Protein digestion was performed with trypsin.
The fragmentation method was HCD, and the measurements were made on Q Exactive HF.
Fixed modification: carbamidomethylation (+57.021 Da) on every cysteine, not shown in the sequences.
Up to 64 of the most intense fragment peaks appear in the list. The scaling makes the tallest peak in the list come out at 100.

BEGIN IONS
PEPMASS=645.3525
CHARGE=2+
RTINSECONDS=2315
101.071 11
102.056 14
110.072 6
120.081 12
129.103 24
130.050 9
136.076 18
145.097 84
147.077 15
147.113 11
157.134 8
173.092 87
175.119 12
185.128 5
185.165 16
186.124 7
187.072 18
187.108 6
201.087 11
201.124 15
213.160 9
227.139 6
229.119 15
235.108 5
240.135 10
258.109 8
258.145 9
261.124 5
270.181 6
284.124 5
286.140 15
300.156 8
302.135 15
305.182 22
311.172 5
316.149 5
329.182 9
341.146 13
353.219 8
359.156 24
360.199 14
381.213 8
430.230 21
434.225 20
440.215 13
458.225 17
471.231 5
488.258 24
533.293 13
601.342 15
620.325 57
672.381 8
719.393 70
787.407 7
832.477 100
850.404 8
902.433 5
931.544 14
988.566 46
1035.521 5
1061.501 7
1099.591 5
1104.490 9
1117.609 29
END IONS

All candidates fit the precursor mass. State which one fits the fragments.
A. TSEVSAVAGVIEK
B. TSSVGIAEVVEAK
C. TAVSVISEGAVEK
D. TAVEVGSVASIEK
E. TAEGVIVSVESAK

Candidate E, TAEGVIVSVESAK. Per candidate, the matched b and y ions number 1 for A, 1 for B, 4 for C, 3 for D and 15 for E.

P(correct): 0.99
Explained peaks:
ion	m/z
imm E	102.056
y1-H2O	129.103
a2	145.097
y1	147.113
b2	173.092
internal VI-CO	185.165
internal EG	187.072
internal VS	187.108
internal AE	201.087
y2-NH3	201.124
internal VI	213.160
internal VE	229.119
internal AEG	258.109
internal GVI	270.181
b3-H2O	284.124
internal EGV	286.140
b3	302.135
y3	305.182
internal SVE	316.149
b4-H2O	341.146
b4	359.156
y7 2+	360.199
a5	430.230
y4	434.225
b5-H2O	440.215
b5	458.225
y5	533.293
y6	620.325
y7	719.393
y8	832.477
y9	931.544
y10	988.566
y11-H2O	1099.591
y11	1117.609